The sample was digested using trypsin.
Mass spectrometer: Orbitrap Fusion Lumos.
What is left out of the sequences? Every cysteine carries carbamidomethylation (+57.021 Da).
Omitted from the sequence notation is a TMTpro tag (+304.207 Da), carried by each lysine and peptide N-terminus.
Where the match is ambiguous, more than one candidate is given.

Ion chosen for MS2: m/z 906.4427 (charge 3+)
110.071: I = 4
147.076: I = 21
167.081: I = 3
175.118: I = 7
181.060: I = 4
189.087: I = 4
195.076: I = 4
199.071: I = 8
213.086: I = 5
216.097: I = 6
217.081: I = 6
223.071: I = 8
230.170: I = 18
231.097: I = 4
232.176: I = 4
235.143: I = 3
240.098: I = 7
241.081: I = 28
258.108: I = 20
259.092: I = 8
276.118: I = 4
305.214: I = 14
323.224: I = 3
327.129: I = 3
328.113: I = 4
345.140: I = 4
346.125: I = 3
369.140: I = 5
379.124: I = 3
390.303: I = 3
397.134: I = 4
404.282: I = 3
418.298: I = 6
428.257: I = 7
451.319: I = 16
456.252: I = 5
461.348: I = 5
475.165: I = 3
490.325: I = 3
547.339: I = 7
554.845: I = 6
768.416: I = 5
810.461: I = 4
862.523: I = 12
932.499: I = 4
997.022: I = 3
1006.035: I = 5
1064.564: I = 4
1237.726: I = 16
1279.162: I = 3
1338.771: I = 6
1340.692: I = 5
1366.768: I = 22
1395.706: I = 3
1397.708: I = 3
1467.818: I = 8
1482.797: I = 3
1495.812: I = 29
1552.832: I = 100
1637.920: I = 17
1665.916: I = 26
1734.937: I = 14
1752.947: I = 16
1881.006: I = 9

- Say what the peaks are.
  y_1 = 147.076, y_2 = 276.118, b_1 = 418.298, b_2 = 547.339, b_3^2 = 490.325, b_4^2 = 554.845, b_5 = 1237.726, b_6 = 1366.768, b_7 = 1495.812, b_8 = 1552.832, b_9 = 1665.916, b_10 = 1752.947, b_11 = 1881.006, y_2-18 = 258.108, y_2-17 = 259.092, b_10-18 = 1734.937, b_11-17^2 = 932.499, b_12-17^2 = 997.022, a_1 = 390.303, a_6 = 1338.771, a_7 = 1467.818, a_9 = 1637.920, internal ES-28 = 189.087, internal ES-18 = 199.071, internal SQ = 216.097, internal ES = 217.081, internal SQE-18 = 327.129, internal SEE-18 = 328.113, internal SQE = 345.140, internal SEE = 346.125, internal SEEE = 475.165, tag ion = 305.214

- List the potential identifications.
  LEKEEEEGISQESSEEEQ
Probability correct: 99%

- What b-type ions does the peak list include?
  b1, b2, b3, b4, b5, b6, b7, b8, b9, b10 and b11.

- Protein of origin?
  High mobility group protein HMG-I/HMG-Y (Hmga1, P17095), residues 90 to 107 (shared; other genes: 1).

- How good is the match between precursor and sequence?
  Using the theoretical m/z of 906.4426, one obtains an error of +0.1 ppm.